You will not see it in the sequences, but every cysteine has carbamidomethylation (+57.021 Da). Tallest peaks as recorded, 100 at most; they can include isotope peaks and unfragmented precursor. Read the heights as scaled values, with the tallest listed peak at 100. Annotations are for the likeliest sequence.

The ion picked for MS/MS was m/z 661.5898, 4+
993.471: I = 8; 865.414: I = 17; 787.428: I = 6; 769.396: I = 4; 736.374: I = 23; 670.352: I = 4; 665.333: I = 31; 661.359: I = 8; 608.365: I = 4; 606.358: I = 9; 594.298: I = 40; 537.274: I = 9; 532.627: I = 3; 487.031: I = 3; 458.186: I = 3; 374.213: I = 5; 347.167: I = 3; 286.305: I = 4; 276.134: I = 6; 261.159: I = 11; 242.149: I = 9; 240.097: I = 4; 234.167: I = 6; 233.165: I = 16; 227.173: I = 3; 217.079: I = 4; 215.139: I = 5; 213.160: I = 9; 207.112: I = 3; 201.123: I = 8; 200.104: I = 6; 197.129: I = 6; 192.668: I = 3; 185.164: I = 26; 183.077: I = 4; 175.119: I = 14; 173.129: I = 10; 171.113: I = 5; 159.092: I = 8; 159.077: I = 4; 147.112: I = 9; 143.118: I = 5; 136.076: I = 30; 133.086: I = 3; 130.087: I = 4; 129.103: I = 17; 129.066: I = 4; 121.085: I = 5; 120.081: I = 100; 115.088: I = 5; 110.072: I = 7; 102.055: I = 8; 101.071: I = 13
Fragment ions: y1+ at 175.119 | y3+ at 374.213 | y4+ at 537.274 | y5+ at 594.298 | y6+ at 665.333 | y7+ at 736.374 | y8+ at 865.414 | y9+ at 993.471 | b2+ at 213.160 | a2+ at 185.164 | internal AG at 129.066 | internal AS at 159.077 | internal LS-CO at 173.129 | internal AQ at 200.104 | internal LS at 201.123 | internal FL-CO at 233.165 | internal LQ at 242.149 | internal FL at 261.159 | internal QF at 276.134 | imm. Q at 101.071 | imm. E at 102.055 | imm. F at 120.081 | imm. Y at 136.076 | imm. F M+1 at 121.085 | internal FL-CO M+1 at 234.167
Suggested sequence: VLSTASEVLSFLQQFQEAAGYAQR
Probability correct: 90%
Error: -1.5 ppm; Intensity explained: 74%; Bond coverage: 9 of 23; From protein: [histone H3]-lysine(4) N-trimethyltransferase (smyd1a, A0A8M1PGA4); Protein's organism: Danio rerio; Order not shown by the fragments: V1-L2, S3-F15, A22-Q23

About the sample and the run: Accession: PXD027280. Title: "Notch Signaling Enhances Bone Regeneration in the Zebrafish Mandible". The sample under study is from Danio rerio. Sample conditions: material: regenerating mandible tissue. The peptides result from digestion with trypsin. Spectra were acquired on Q Exactive HF. Processing: isotope clusters collapsed and converted to charge 1; other peaks left as measured.